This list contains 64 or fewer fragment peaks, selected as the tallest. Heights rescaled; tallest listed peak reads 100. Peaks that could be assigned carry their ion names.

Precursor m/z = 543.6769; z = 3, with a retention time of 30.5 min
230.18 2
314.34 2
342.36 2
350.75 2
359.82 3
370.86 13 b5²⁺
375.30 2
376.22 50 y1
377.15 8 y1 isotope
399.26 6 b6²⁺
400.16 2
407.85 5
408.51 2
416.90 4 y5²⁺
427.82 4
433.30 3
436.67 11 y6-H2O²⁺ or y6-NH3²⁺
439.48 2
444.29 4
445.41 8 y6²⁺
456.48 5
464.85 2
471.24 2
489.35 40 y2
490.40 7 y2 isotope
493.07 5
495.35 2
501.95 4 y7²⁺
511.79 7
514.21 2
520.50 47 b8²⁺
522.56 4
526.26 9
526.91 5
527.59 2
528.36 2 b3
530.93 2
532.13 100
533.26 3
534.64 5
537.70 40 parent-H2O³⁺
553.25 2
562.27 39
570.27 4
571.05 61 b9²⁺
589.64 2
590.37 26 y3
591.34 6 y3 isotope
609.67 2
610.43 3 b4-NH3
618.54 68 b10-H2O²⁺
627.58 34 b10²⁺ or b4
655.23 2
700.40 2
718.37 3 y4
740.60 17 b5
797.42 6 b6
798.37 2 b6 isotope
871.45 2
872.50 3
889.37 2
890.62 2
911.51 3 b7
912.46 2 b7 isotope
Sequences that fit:
1. [TMT6plex]-AVQVIGNQTLK[TMT6plex]: 99%
Modifications: a TMT 6/10/11-plex tag on the N-terminus and a TMT 6/10/11-plex tag on K11
Chemical formula: C67[13C]8H131N17[15N]2O20
Monoisotopic mass: 1628.0027 Da
Mass error: +3.8 ppm
Intensity explained: 65%
Bonds covered: 8 of 10
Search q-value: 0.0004

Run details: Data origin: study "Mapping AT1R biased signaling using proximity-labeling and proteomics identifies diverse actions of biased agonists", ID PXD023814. The specimen is from Homo sapiens. Protease: trypsin. Fragmentation technique: CID. The fragment scans are low resolution (about ±0.5 m/z).